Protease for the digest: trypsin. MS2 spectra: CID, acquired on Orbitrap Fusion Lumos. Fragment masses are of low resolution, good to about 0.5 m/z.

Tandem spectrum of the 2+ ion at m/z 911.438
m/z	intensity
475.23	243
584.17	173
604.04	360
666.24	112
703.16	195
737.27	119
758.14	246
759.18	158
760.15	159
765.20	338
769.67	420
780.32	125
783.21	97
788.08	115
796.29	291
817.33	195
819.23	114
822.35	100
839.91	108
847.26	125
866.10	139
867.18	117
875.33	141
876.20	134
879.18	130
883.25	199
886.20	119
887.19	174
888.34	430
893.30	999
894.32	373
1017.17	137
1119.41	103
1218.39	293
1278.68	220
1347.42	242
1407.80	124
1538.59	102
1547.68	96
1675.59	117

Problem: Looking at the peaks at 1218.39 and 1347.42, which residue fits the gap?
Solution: The residue matching the gap of 129.03 is glutamate (E), residue mass 129.04.

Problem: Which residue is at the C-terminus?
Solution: K, that is, lysine.

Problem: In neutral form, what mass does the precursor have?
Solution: Result 1820.861 Da; calc: (m/z − 1.00728) × 2.

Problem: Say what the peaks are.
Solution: 475.23 y4, 604.04 y5, 703.16 y6, 817.33 y7, 888.34 y8, 1017.17 y9, 1278.68 y11, 1538.59 y13, 769.67 y13++, 819.23 y14++, 1119.41 b10, 1218.39 b11, 1347.42 b12, 1547.68 b14, 1675.59 b15, 788.08 b7-NH3

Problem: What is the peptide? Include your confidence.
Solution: ALVMENM(ox)EANVETVQK (firm)

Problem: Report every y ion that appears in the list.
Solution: y4, y5, y6, y7, y8, y9, y11, y13 and y14.

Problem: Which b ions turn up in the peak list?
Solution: b10, b11, b12, b14 and b15.

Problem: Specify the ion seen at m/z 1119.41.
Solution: m/z 1119.41: b10, the first 10 residues (ALVMENMEAN), charge 1+.

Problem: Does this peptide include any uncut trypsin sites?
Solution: It has none.